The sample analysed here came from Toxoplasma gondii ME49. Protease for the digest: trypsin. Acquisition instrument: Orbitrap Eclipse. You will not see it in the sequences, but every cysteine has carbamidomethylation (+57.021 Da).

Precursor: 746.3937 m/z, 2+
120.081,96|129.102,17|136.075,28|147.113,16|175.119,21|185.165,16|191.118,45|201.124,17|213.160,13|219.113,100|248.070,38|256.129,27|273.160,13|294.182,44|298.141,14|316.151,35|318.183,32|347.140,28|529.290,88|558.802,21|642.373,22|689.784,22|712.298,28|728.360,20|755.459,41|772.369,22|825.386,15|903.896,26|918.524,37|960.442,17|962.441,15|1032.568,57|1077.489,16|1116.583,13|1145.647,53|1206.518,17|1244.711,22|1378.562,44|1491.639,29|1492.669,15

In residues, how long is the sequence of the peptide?
12 residues long.

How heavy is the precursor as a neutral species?
The m/z less the proton mass (1.00728), all multiplied by 2, is 1490.773 Da.

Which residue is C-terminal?
R, that is, arginine.

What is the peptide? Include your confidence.
SCVLNYLIPWAR [99%]

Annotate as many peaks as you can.
529.290 -> y4, 1032.568 -> y8, 1145.647 -> y9, 755.459 -> y6, 248.070 -> b2, 918.524 -> y7, 347.140 -> b3, 136.075 -> imm. Y, 1244.711 -> y10, 642.373 -> y5, 175.119 -> y1

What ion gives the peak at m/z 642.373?
m/z 642.373 represents y5, namely the last 5 residues (IPWAR), charge 1+.

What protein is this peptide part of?
Small ribosomal subunit protein mS29 (TGME49_310118, S8GCU6), residues 211 to 222.

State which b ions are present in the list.
b2 and b3.